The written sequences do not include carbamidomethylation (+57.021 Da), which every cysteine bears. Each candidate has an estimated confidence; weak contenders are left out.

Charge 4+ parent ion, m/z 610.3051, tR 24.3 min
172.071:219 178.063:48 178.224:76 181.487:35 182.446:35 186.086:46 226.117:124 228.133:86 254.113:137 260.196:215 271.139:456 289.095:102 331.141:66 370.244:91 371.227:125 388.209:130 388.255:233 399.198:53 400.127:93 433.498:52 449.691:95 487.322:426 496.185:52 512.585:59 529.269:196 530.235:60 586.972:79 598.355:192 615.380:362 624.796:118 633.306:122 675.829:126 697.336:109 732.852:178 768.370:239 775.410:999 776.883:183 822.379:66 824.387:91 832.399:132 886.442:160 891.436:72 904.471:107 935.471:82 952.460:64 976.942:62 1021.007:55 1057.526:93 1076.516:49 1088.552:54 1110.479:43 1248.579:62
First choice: NGVQMAIDKHNAANAQCQVQLK
Confidence: 0.99
Mods: only the fixed ones; Error: -1.7 ppm; Intensity explained: 70%; Backbone bonds with an ion: 12 of 21; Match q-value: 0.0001; Neutral mass: 2437.191 Da
Assignments:
172.071 219 b2
178.063 48 n/a
178.224 76 n/a
181.487 35 n/a
182.446 35 n/a
186.086 46 NA internal
226.117 124 n/a
228.133 86 VQ internal
254.113 137 b3-NH3
260.196 215 y2
271.139 456 b3
289.095 102 QC internal
331.141 66 QMA internal
370.244 91 y3-H2O
371.227 125 y3-NH3
388.209 130 y6(2+)
388.255 233 y3
399.198 53 b4
400.127 93 n/a
433.498 52 n/a
449.691 95 n/a
487.322 426 y4
496.185 52 n/a
512.585 59 b15(3+)
529.269 196 n/a
530.235 60 b5
586.972 79 n/a
598.355 192 y5-NH3
615.380 362 y5
624.796 118 n/a
633.306 122 n/a
675.829 126 b13(2+)
697.336 109 b7-NH3
732.852 178 b14(2+)
768.370 239 b15(2+)
775.410 999 y6
776.883 183 n/a
822.379 66 n/a
824.387 91 n/a
832.399 132 b16(2+)
886.442 160 y7-NH3
891.436 72 n/a
904.471 107 n/a
935.471 82 n/a
952.460 64 n/a
976.942 62 n/a
1021.007 55 n/a
1057.526 93 n/a
1076.516 49 n/a
1088.552 54 y9
1110.479 43 n/a
1248.579 62 n/a

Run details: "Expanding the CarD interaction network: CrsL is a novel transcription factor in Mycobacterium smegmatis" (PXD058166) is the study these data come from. Biological source: Mycolicibacterium smegmatis. The digesting enzyme was trypsin. Instrument and fragmentation method: Orbitrap Fusion Lumos, HCD.